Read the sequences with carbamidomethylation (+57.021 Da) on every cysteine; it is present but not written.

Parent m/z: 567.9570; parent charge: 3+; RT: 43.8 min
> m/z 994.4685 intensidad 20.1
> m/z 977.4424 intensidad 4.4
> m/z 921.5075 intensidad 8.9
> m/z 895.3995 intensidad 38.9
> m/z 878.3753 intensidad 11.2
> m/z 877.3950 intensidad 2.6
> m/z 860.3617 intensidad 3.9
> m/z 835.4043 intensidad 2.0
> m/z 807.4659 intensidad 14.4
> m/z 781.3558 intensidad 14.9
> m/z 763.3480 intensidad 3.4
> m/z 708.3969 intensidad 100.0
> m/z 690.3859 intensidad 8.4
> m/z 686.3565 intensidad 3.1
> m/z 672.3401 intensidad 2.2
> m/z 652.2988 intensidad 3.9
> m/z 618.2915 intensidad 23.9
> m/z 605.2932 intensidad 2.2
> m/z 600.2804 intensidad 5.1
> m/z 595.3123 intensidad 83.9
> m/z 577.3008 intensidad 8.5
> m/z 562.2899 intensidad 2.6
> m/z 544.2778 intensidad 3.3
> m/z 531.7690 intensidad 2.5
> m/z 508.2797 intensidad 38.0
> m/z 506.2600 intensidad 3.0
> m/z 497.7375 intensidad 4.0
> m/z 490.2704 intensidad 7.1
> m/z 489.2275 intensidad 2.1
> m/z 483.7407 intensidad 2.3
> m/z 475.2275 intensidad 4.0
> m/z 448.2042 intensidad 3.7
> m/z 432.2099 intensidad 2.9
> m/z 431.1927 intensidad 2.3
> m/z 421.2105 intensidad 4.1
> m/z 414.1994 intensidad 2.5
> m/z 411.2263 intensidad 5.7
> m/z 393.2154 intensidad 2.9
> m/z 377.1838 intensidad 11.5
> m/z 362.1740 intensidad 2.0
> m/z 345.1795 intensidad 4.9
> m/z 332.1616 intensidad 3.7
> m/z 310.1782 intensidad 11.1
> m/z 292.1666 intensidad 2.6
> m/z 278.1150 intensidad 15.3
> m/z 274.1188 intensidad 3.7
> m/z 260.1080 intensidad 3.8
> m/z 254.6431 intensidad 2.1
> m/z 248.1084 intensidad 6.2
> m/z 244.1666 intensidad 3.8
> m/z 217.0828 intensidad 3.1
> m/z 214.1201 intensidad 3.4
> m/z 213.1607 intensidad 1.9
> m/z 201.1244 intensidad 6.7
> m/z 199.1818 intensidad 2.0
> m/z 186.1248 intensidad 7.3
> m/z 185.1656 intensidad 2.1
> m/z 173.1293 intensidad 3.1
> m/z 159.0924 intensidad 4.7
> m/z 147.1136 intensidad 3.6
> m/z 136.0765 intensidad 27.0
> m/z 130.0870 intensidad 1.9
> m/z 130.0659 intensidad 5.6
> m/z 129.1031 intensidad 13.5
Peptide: KSQ(deam)SWYNVLSPTYK (0.99)
Modified residues: deamidation on Q3
Formula: C79H116N18O24
Calculated monoisotopic mass: 1700.8410 Da
Precursor error: +4.8 ppm
Cleavages seen: 11 of 13
Taxon: Homo sapiens
Measured neutral mass: 1700.849 Da
Order not fixed by the main ion series: K1-Q3
Annotated peaks: 129.1031 (y1-18), 130.0870 (y1-17), 136.0765 (imm(Y)), 147.1136 (y1), 159.0924 (imm(W)), 173.1293 (internal-LS-28), 185.1656 (internal-VL-28), 186.1248 (internal-NV-28), 201.1244 (internal-LS), 213.1607 (internal-VL), 214.1201 (internal-NV), 217.0828 (internal-SQ(deam)), 254.6431 (y4^2+), 274.1188 (internal-SW), 278.1150 (internal-YN), 292.1666 (y2-18), 310.1782 (y2), 345.1795 (b3), 362.1740 (internal-PTY), 377.1838 (internal-YNV), 393.2154 (y3-18), 411.2263 (y3), 414.1994 (b4-18), 432.2099 (b4), 448.2042 (b7^2+), 489.2275 (b8-17^2+), 490.2704 (y4-18), 497.7375 (b8^2+), 508.2797 (y4), 577.3008 (y5-18), 595.3123 (y5), 600.2804 (b5-18), 618.2915 (b5), 690.3859 (y6-18), 708.3969 (y6), 763.3480 (b6-18), 781.3558 (b6), 807.4659 (y7), 877.3950 (b7-18), 878.3753 (b7-17), 895.3995 (b7), 921.5075 (y8), 977.4424 (b8-17), 994.4685 (b8)

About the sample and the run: The sample was taken from Homo sapiens. Cleaved with trypsin. Frag. method: HCD.